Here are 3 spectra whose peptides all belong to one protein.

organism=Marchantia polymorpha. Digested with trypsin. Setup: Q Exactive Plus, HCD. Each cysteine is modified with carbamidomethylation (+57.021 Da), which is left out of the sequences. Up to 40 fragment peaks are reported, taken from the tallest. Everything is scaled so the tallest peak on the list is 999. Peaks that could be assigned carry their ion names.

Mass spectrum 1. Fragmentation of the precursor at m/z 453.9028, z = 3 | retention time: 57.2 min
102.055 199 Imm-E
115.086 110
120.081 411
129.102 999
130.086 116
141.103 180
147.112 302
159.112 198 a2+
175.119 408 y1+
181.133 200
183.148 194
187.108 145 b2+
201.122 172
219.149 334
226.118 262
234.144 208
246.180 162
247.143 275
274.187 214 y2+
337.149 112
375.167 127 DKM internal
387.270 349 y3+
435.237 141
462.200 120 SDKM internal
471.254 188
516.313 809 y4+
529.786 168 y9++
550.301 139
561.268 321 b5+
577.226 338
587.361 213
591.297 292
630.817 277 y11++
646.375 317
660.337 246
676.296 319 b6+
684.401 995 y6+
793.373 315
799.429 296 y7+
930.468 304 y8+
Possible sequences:
* VSDKMDPAELVR [near certain]

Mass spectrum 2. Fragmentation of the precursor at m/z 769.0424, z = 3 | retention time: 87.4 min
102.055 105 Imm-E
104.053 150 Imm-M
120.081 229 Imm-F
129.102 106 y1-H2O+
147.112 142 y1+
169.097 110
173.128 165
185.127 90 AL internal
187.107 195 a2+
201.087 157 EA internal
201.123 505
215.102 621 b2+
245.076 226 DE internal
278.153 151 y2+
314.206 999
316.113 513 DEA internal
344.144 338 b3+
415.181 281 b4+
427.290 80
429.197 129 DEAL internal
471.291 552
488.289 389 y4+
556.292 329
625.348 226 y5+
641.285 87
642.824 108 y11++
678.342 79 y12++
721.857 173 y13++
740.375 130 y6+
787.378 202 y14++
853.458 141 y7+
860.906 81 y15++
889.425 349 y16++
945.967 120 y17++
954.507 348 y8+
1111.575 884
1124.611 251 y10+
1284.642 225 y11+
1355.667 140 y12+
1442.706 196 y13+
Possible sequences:
* VDEALGFMSACGLTLDHPIMK [near certain]

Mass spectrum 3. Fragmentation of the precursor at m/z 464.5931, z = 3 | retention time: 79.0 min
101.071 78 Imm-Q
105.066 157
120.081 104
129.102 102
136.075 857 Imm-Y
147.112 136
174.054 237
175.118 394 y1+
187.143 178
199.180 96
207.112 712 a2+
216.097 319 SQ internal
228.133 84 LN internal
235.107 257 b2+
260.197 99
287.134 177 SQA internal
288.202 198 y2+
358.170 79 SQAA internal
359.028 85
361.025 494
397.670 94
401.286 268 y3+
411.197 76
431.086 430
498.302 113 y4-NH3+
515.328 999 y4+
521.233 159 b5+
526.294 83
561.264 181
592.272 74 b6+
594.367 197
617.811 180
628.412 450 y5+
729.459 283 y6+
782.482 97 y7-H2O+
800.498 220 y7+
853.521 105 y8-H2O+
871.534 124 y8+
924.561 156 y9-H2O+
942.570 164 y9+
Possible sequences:
* AYSQAAATLNLLR [near certain]

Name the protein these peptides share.
Phospho-2-dehydro-3-deoxyheptonate aldolase (AXG93_4346s1040, A0A176WRX1).

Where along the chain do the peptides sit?
AYSQAAATLNLLR (234-246), VDEALGFMSACGLTLDHPIMK (282-302), VSDKMDPAELVR (367-378).

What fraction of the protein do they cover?
46 of 538 residues, which is 9%.